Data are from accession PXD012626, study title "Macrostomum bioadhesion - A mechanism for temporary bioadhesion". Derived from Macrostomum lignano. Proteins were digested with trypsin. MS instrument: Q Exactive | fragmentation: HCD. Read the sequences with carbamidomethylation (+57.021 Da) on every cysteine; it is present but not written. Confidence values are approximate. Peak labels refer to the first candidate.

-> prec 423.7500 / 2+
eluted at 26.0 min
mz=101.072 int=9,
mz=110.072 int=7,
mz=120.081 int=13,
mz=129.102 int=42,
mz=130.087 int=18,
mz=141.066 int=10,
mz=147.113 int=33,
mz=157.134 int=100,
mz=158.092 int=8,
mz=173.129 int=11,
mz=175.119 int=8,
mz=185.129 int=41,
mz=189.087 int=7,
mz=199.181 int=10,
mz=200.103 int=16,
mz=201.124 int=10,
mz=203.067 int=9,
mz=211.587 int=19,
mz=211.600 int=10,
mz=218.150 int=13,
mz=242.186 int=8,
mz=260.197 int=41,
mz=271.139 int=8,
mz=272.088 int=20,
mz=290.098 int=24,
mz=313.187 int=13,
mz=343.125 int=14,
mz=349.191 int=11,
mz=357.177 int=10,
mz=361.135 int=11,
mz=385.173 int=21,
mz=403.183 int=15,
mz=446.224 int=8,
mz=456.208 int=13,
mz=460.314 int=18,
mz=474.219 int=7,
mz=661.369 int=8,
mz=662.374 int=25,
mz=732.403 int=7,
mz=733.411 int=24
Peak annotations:
147.113: y_1 +K
260.197: y_2 +I
460.314: y_4 +SI
662.374: y_6 +SD
733.411: y_7 +A
185.129: b_2 +LA
474.219: b_5 +SDS
129.102: y_1-18
130.087: y_1-17
242.186: y_2-18
456.208: b_5-18
157.134: a_2
446.224: a_5
173.129: int SI-28
201.124: int SI
203.067: int SD
272.088: int SDS-18
290.098: int SDS
361.135: int ASDS
403.183: int SDSI
Candidate peptides:
1. LASDSIIK - almost certain, 99%
PTMs: none
Elemental formula: C37H67N9O13
Calculated monoisotopic mass: 845.4858 Da
Bonds covered: 6 of 7
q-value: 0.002
Cleavage: one end was not made by the enzyme
Order not shown by the fragments: S3-D4